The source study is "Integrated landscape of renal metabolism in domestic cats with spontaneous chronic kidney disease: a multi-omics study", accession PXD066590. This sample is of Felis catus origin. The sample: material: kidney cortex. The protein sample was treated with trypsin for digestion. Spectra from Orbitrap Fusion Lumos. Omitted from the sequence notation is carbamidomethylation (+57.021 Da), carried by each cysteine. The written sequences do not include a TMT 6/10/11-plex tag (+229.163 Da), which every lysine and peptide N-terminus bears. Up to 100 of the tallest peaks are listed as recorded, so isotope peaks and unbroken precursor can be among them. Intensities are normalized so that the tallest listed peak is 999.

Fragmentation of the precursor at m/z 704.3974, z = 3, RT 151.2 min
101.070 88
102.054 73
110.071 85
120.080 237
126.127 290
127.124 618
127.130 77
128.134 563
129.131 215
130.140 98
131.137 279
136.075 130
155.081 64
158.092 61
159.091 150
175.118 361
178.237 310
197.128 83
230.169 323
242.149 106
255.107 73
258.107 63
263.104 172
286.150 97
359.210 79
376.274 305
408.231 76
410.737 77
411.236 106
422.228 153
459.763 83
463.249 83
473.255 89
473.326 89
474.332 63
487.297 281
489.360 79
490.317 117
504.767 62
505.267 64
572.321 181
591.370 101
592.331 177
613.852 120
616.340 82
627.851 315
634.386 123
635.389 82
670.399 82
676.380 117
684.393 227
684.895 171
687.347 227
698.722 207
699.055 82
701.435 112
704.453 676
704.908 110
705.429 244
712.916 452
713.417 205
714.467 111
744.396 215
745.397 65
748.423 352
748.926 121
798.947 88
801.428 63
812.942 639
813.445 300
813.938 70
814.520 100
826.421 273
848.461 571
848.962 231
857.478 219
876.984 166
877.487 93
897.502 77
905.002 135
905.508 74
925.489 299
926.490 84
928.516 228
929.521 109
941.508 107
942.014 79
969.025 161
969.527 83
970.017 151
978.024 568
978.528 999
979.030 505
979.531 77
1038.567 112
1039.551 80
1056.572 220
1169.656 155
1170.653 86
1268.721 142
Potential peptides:
- ENVDRVIQALQEALQR	0.99
Modifications: only the fixed ones
Precursor error: +0.3 ppm
Cleavages seen: 15 of 15
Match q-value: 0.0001
Protein: Alanine--glyoxylate aminotransferase (AGXT, P41689)
Residues: 393-408
Species: Felis catus
Stretches of unproven order: none
Marked peaks: 101.070 Imm-Q, 102.054 Imm-E, 126.127 tag reporter, 127.124 tag reporter, 127.130 tag reporter, 128.134 tag reporter, 129.131 tag reporter, 130.140 tag reporter, 131.137 tag reporter, 158.092 y1-NH3, 175.118 y1, 230.169 cleaved tag, 242.149 int IQ, 258.107 int QE, 286.150 y2-NH3, 359.210 b1, 422.228 b5 2+, 463.249 b6-NH3 2+, 473.255 b2, 487.297 y4, 572.321 b3, 592.331 b8 2+, 616.340 y5, 627.851 b9 2+, 684.393 b10 2+, 684.895 b10 2+ isotope, 687.347 b4, 698.722 precursor-NH3 3+, 699.055 precursor-NH3 3+ isotope, 712.916 y12 2+, 713.417 y12 2+ isotope, 744.396 y6, 745.397 y6 isotope, 748.423 b11 2+, 748.926 b11 2+ isotope, 812.942 b12 2+, 813.445 b12 2+ isotope, 826.421 b5-NH3, 848.461 b13 2+, 848.962 b13 2+ isotope, 857.478 y7, 876.984 y15 2+, 877.487 y15 2+ isotope, 905.002 b14 2+, 905.508 b14 2+ isotope, 925.489 b6-NH3, 926.490 b6-NH3 isotope, 928.516 y8, 929.521 y8 isotope, 969.025 b15 2+, 969.527 b15 2+ isotope, 1038.567 b7-NH3, 1039.551 y9-NH3, 1056.572 y9, 1169.656 y10, 1170.653 y10 isotope, 1268.721 y11